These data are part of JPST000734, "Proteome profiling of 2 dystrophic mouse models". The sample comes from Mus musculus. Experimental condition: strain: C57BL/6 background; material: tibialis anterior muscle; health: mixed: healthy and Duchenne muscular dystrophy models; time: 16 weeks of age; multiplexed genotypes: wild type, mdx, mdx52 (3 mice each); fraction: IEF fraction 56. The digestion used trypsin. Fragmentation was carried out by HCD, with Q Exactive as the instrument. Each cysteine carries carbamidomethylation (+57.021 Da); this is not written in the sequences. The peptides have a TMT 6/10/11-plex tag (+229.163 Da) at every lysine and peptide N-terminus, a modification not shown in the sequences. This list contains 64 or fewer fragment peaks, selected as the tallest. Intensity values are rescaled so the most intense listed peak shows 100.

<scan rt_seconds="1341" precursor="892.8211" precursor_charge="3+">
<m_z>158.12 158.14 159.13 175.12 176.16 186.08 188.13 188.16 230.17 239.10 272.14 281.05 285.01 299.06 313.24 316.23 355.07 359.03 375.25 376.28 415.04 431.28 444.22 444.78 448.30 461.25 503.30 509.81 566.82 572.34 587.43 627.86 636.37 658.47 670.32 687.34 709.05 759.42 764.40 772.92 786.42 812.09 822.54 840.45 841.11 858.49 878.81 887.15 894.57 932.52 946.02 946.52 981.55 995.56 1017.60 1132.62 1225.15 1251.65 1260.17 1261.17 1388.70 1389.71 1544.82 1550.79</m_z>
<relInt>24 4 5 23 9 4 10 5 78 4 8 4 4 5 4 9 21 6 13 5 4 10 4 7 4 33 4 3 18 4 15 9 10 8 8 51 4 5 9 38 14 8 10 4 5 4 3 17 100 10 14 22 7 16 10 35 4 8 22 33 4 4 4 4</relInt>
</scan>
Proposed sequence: KATEEDGSEQKVPEATNR, probability 99%
Modifications: only the fixed ones | Theoretical neutral mass: 2675.4335 Da | Mass error: +3.0 ppm | Intensity explained: 54% | Bonds covered: 11 of 17 | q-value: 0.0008 | Protein match: Antithrombin-III (Serpinc1, P32261) | Organism: Mus musculus | Stretches of unproven order: T3-E4, G7-E9, P13-E14, A15-N17
Fragment assignments: y1 (175.12) | tag ion (230.17) | y2-NH3 (272.14) | y4-NH3 (444.22) | b4²⁺ (444.78) | y4 (461.25) | b6²⁺ (566.82) | y8²⁺ (572.34) | b1 (587.43) | y9-NH3²⁺ (627.86) | y9²⁺ (636.37) | b2 (658.47) | y6-NH3 (670.32) | y6 (687.34) | y12-NH3²⁺ (764.40) | y12²⁺ (772.92) | y7 (786.42) | prec-NH3³⁺ (887.15) | b11²⁺ (946.02) | b11²⁺ isotope (946.52) | b12²⁺ (995.56) | b5 (1017.60) | b6 (1132.62) | b9-NH3 (1388.70) | b9-NH3 isotope (1389.71) | y12 (1544.82)